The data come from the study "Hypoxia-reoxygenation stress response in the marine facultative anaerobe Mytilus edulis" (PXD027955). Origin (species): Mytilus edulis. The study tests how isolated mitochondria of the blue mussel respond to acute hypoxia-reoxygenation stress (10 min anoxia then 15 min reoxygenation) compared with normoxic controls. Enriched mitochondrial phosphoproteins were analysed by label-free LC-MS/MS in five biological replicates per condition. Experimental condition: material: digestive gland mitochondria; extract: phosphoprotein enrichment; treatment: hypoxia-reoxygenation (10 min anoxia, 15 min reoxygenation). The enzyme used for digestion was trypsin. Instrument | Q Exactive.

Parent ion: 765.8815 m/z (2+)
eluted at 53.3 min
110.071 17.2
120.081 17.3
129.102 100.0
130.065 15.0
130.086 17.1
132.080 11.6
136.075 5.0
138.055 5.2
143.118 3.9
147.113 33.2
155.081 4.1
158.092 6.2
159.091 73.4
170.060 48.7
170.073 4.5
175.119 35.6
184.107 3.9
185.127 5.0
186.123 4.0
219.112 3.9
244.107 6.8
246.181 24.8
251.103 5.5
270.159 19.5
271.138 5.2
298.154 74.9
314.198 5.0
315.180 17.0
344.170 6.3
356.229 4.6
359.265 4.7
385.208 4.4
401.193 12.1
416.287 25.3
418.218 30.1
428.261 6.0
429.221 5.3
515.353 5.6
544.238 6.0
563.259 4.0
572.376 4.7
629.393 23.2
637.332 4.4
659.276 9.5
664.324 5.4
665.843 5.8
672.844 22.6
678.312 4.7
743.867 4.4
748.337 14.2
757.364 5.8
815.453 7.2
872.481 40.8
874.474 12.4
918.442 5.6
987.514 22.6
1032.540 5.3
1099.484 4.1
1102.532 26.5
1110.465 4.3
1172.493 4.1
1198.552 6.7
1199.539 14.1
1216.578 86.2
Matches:
1) WKNDDGGEGGVGLVK - 99%
Error: +0.7 ppm
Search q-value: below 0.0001
From protein: Poly [ADP-ribose] polymerase (MEDL_43402, A0A8S3TGB5)
Position in protein: 188-202
Order not fixed by the main ion series: G7-E8
Peak labels:
y(1)-H2O	129.10
y(1)-NH3	130.09
y(1)	147.11
immonium W	159.09
y(2)	246.18
int(GGVG)	271.14
b(2)-NH3	298.15
b(2)	315.18
y(3)	359.27
y(4)	416.29
b(3)	429.22
y(5)	515.35
y(6)	572.38
y(7)	629.39
b(5)	659.28
y(14)-NH3++	664.32
y(14)++	672.84
parent-NH3++	757.36
y(9)	815.45
y(10)	872.48
y(11)	987.51
y(12)	1102.53
b(12)	1172.49
y(13)-H2O	1198.55
y(13)-NH3	1199.54
y(13)	1216.58